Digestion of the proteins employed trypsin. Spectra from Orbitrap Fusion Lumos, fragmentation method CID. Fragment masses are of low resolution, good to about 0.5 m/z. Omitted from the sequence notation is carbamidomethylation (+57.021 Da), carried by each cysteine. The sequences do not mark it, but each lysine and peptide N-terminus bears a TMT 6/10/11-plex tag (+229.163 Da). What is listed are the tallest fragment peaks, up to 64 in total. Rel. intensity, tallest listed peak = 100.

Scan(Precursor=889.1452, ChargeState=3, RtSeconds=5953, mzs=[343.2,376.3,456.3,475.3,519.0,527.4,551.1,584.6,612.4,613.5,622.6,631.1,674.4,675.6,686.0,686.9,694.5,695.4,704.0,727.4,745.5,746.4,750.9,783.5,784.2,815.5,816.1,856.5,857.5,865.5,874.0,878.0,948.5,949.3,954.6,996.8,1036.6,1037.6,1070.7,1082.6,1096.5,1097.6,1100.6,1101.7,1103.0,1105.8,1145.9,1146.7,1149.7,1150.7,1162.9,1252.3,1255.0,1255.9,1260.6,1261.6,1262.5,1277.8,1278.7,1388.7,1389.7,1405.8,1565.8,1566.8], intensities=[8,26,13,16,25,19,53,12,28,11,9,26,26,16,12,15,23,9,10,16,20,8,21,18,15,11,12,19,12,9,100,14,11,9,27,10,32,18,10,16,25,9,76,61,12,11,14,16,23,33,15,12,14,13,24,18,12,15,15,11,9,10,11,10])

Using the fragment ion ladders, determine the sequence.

The neutral mass of the precursor (m/z 889.1452, 3+) is 2664.414 Da.

y-ion ladder, read starting at the C-terminus, from H2O plus a proton (19.018):
y1 376.3: +357.3 = K(+229.16)
y2 475.3: +99.0 = V
y3 612.4: +137.1 = H
y4 727.4: +115.0 = D
y ion 1100.6: +373.2 = an unresolved gap
y ion 1260.6: +160.0 = C(+57.02)
y ion 1388.7: +128.1 = Q
Beyond the last y ion, up to the whole peptide (MH+): 1276.7 = an unresolved gap

b series, read from the N-terminus, beginning at a proton (1.007):
b1 343.2: +342.2 = L/I with the terminal +229.16
b2 456.3: +113.1 = L/I
b3 527.4: +71.1 = A
b4 674.4: +147.0 = F
b5 745.5: +71.1 = A
b7 1036.6: +291.1 = a gap that may be C(+57.02) + M, or Q + Y (this step gives no order)
b8 1149.7: +113.1 = L/I
b9 1277.8: +128.1 = Q
b10 1405.8: +128.0 = Q
b11 1565.8: +160.0 = C(+57.02)

What the steps support is LLAFA<gap 291.1>LQQC<gap 373.2>DHVK; they leave the rest open. Each L may be isoleucine.

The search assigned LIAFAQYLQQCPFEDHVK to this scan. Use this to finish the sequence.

291.1 = QY (calculated 291.122)
373.2 = PFE (calculated 373.164)
Peptide mass: 2664.414 Da (calculated).

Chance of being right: 99%
Annotation:
| m/z | ion |
|---|---|
| 1100.6 | y7 |
| 1101.7 | y7 iso1 |
| 551.1 | y7^2 |
| 1036.6 | b7 |
| 612.4 | y3 |
| 674.4 | b4 |
| 376.3 | y1 |
| 1096.5 | b16^2 or y16-H2O^2 |
| 1260.6 | y8 |
| 1149.7 | b8 |
| 745.5 | b5 |
| 527.4 | b3 |
| 856.5 | y5 or b6-NH3 |
| 1261.6 | y8 iso1 |
| 783.5 | b11^2 |
| 1037.6 | b7 iso1 |
| 1082.6 | y7-H2O |
| 727.4 | y4 |
| 475.3 | y2 |
| 1277.8 | b9 |
| 1278.7 | b9 iso1 |
| 1145.9 | b17^2 |
| 456.3 | b2 |
| 686.0 | y9-H2O^2 |
| 1388.7 | y9 |
| 1105.8 | y16^2 |
| 1565.8 | b11 |
| 815.5 | y11^2 |
| 613.5 | y3 iso1 |
| 1405.8 | b10 |
| 1566.8 | b11 iso1 |
| 996.8 | y14^2 |
| 1389.7 | y9 iso1 |
| 343.2 | b1 |
| 746.4 | b5 iso1 |